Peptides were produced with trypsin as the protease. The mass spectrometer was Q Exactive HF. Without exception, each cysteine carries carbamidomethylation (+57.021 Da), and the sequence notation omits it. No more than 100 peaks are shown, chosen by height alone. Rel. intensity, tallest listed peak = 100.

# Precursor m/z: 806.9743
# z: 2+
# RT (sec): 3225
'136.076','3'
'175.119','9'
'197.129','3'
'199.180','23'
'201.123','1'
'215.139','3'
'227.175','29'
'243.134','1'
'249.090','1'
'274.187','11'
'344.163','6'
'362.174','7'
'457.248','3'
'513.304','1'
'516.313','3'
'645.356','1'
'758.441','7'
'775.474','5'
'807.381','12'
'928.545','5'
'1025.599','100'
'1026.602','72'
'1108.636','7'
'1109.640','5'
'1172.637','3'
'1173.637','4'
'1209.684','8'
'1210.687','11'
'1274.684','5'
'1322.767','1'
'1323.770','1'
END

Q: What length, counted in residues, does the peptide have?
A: 14 residues in total.

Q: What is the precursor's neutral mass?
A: (m/z − 1.00728) × 2 = 1611.934 Da.

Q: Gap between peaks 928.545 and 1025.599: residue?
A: The gap comes to 97.054. The residue that fits is proline (P), residue mass 97.053.

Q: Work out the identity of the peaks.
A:
175.119,y1
197.129,LT-H2O internal
199.180,a2
215.139,LT internal
227.175,b2
243.134,IE internal
249.090,TM[+15.9949] internal
274.187,y2
344.163,LTM[+15.9949]-H2O internal
362.174,LTM[+15.9949] internal
513.304,y9++
516.313,y4
645.356,y5
758.441,y6
928.545,y8
1025.599,y9
1026.602,y9 M+1
1108.636,y10-CH4SO
1109.640,y10-CH4SO M+1
1172.637,y10
1209.684,y11-CH4SO
1210.687,y11-CH4SO M+1
1322.767,y12-CH4SO
1323.770,y12-CH4SO M+1

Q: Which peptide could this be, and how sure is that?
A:
1. LLLTM[+15.9949]PGLIELQ[+0.9840]VR [98%]

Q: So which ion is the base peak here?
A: The identity of the m/z 1025.599 peak is y9: the last 9 residues (PGLIELQVR), charge 1+.

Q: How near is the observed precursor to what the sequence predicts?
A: Taking 806.9708 as the calculated m/z, the error equals +4.4 ppm.

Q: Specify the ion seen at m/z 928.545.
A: What appears at m/z 928.545 is y8, namely the last 8 residues (GLIELQVR), charge 1+.

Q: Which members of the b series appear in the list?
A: b2.